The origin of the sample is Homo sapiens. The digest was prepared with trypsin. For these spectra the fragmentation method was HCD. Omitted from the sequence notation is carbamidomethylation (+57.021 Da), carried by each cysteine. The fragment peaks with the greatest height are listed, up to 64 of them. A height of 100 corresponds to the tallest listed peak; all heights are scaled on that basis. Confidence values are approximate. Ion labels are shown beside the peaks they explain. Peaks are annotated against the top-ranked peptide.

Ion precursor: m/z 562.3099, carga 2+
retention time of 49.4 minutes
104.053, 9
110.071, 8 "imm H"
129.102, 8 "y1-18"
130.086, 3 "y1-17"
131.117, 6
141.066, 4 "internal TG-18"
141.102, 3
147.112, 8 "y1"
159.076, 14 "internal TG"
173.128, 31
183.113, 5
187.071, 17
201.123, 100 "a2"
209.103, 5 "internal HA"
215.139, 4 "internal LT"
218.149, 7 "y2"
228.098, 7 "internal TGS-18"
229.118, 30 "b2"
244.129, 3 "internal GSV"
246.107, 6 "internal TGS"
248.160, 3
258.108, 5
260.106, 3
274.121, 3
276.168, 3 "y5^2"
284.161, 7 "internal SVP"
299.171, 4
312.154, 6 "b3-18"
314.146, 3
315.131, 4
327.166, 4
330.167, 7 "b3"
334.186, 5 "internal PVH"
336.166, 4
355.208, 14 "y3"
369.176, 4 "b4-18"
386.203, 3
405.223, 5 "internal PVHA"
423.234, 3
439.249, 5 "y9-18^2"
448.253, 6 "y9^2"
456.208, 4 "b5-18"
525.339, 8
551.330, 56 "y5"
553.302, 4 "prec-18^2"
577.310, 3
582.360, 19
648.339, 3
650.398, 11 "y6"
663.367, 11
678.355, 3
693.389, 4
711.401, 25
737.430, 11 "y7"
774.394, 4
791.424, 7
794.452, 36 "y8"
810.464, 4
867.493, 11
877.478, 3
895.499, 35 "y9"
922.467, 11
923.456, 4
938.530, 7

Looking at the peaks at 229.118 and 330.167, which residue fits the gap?
The gap is 101.049, which matches threonine (T), residue mass 101.048.

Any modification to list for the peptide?
None.

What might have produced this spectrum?
DLTGSVPVHAK (high)

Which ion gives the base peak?
The ion at m/z 201.123 is a2, corresponding to the first 2 residues (DL), charge 1+, minus CO.

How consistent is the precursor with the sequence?
Computed m/z 562.3089, giving +1.7 ppm error.